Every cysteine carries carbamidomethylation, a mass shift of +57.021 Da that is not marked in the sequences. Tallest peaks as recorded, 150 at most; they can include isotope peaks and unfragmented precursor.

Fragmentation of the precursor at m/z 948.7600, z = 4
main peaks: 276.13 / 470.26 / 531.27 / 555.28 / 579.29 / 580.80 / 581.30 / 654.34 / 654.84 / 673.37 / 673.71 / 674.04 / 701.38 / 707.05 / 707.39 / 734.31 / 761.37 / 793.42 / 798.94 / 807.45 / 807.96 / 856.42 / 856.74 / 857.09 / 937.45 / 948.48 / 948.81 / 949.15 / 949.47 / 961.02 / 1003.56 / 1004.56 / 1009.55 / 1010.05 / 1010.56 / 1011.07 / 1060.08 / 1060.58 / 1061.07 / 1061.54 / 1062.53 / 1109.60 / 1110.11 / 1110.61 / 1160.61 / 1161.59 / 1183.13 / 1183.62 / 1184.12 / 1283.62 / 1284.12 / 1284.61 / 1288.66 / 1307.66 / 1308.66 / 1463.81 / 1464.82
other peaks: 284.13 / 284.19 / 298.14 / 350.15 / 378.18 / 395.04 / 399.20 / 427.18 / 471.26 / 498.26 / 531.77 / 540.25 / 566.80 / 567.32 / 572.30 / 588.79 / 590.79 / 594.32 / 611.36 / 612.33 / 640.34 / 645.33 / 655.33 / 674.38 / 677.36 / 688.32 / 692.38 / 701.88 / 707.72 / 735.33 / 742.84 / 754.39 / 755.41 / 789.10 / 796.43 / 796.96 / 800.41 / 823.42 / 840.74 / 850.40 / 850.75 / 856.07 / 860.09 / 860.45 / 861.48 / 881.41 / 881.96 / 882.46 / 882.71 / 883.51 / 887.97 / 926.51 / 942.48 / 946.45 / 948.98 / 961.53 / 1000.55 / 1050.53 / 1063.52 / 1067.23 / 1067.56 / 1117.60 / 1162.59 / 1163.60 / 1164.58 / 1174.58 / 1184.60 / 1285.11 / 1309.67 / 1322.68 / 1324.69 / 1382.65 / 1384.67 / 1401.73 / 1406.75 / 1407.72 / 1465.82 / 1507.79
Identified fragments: y4 (470.26), y7 (883.51), y12 (1463.81), y16(2+) (961.02), y17(2+) (1009.55), y17(3+) (673.37), y18(2+) (1060.08), y18(3+) (707.05), y19(2+) (1109.60), y20(2+) (1183.13), y20(3+) (789.10), y22(3+) (860.45), b16(2+) (887.97), b31(3+) (1183.62), y17-H2O(2+) (1000.55), b8-H2O (926.51), int PAE (298.14), int PHD (350.15), int PAEE (427.18), int PAEEK (555.28), y17(3+)+i (673.71), y17(3+)+2i (674.04), y17(3+)+3i (674.38), y18(3+)+i (707.39), y18(3+)+2i (707.72), y16(2+)+i (961.53), y17(2+)+i (1010.05), y17(2+)+2i (1010.56), y18(2+)+i (1060.58), y18(2+)+2i (1061.07), y12+i (1464.82), y12+2i (1465.82)
Interpretation: (ac)-PKTLLPHDPTADVFVTPAEEKPIEIQWVKPEPK
Confidence: fairly high
Chemical formula: C177H275N41O51 | Theoretical neutral mass: 3791.0186 Da | Cleavages seen: 10 of 32 | Order not shown by the fragments: P1-A11, D12-V13, A18-K21, P22-Q26, W27-K29, P30-E31, P32-K33

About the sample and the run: Source organism: Homo sapiens. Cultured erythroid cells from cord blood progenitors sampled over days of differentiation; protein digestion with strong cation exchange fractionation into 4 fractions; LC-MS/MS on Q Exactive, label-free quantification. The spectra were recorded with HCD fragmentation.